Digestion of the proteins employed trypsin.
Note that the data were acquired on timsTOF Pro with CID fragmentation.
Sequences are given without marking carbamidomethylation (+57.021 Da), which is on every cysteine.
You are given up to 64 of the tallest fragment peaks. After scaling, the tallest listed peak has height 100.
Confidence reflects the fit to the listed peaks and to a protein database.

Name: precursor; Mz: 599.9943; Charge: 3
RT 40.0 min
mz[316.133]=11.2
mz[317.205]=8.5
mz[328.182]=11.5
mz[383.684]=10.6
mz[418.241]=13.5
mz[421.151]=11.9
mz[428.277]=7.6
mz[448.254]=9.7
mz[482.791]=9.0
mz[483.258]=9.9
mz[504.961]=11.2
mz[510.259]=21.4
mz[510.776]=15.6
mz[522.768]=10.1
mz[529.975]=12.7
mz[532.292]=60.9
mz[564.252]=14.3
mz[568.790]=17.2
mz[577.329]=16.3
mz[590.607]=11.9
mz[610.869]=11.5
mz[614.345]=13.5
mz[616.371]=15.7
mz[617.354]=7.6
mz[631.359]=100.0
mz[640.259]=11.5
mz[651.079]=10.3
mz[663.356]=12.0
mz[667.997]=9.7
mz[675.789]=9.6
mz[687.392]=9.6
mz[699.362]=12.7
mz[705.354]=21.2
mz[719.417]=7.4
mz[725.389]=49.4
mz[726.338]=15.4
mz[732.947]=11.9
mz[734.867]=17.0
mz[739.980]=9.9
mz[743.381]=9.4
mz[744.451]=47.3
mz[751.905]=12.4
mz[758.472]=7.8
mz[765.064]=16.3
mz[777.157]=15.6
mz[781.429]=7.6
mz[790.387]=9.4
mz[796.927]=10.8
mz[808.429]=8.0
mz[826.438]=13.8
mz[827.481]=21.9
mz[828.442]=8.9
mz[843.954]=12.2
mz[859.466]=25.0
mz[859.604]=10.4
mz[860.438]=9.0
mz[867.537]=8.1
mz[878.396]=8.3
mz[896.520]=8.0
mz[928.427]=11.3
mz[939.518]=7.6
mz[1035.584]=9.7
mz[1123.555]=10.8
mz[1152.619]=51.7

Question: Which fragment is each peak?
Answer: 418.241 = y4 | 532.292 = y5 | 631.359 = y6 | 725.389 = b7 | 734.867 = y14-NH3 2+ | 743.381 = y14 2+ | 744.451 = y7 | 808.429 = b8-H2O | 826.438 = b8 | 859.466 = y8 | 939.518 = b9

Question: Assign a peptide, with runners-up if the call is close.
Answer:
  ALKPDAETLDIVNTAAR	confident, 99%

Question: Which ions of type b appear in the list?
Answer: b7, b8 and b9.

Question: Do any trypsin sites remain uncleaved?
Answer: No, none.

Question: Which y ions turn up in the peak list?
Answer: y4, y5, y6, y7, y8 and y14.